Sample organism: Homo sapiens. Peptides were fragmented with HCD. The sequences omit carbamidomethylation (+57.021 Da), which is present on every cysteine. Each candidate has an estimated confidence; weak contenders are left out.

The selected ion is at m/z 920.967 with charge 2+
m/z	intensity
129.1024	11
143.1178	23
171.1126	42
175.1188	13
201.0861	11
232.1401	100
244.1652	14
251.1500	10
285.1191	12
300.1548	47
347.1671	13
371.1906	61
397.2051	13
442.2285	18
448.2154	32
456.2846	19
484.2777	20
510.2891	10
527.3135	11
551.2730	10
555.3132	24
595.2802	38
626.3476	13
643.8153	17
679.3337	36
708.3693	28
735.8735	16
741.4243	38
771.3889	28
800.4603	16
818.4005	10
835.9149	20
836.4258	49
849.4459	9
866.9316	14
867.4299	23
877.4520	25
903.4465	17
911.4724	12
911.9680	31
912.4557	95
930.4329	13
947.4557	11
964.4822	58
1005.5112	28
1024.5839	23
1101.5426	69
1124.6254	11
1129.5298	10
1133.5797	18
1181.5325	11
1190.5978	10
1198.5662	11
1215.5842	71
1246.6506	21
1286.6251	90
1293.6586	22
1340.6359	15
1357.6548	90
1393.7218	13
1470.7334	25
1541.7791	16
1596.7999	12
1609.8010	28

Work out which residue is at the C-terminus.
Arginine [R].

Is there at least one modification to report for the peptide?
No.

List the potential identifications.
GLEALAANHQQLFTDGR
ID confidence: confident, 99%

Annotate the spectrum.
a2 143.1178; b2 171.1126; y1 175.1188; internal-EA 201.0861; y2 232.1401; b3 300.1548; y3 347.1671; b4 371.1906; y4 448.2154; a5 456.2846; b5 484.2777; y9++ 551.2730; b6 555.3132; y5 595.2802; b7 626.3476; y11++ 643.8153; y12++ 679.3337; y6 708.3693; y13++ 735.8735; y14++ 771.3889; y15++ 835.9149; y7 836.4258; b9 877.4520; precursor-H2O++ 911.9680; precursor-NH3++ 912.4557; y8-NH3 947.4557; y8 964.4822; b10 1005.5112; y9 1101.5426; y10-NH3 1198.5662; y10 1215.5842; b12 1246.6506; y11 1286.6251; y12-NH3 1340.6359; y12 1357.6548; b13 1393.7218; y13 1470.7334; y14 1541.7791; b15 1609.8010

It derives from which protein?
Tyrosine--tRNA ligase, mitochondrial (YARS2, Q9Y2Z4), residues 147 to 163.

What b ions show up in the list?
b2, b3, b4, b5, b6, b7, b9, b10, b12, b13 and b15.